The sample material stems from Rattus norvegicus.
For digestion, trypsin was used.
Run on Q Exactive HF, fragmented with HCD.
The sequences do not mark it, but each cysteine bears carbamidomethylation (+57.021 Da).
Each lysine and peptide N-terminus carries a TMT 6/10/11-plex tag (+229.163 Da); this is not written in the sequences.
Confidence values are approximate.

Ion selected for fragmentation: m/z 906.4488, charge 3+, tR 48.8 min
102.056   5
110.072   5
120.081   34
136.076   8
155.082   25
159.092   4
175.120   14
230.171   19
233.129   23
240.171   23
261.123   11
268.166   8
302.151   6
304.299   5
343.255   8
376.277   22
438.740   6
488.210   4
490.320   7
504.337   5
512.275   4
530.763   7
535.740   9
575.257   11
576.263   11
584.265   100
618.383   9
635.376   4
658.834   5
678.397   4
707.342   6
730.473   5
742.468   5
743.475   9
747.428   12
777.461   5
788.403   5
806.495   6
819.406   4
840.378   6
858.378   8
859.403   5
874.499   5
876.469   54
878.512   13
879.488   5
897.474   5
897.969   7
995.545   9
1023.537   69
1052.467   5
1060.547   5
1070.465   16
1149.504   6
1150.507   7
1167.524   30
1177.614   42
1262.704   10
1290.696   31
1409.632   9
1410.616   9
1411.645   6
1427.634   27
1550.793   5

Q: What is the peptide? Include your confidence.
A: LFQEEFPGIPYPPDAAVECH(ox)R
Probability: 85%

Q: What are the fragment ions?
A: 584.265 = y10++, 1023.537 = b6, 876.469 = b5, 1177.614 = b8, 120.081 = imm F, 1290.696 = b9, 1167.524 = y10, 1427.634 = y12, 155.082 = internal-PG, 233.129 = internal-PY-CO, 230.171 = intact tag, 1070.465 = y9, 175.120 = y1, 747.428 = b4, 261.123 = internal-PY, 575.257 = y10-H2O++, 1262.704 = a9, 1410.616 = y12-NH3, 618.383 = b3, 995.545 = a6, 1409.632 = y12-H2O, 535.740 = y9++, 343.255 = b1, 268.166 = internal-PGI, 136.076 = imm Y, 1150.507 = y10-NH3, 490.320 = b2, 1149.504 = y10-H2O, 840.378 = y7-H2O, 302.151 = internal-FPG, 110.072 = imm H, 1052.467 = y9-H2O, 102.056 = imm E, 488.210 = y3

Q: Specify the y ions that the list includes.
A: y1, y3, y9, y10 and y12.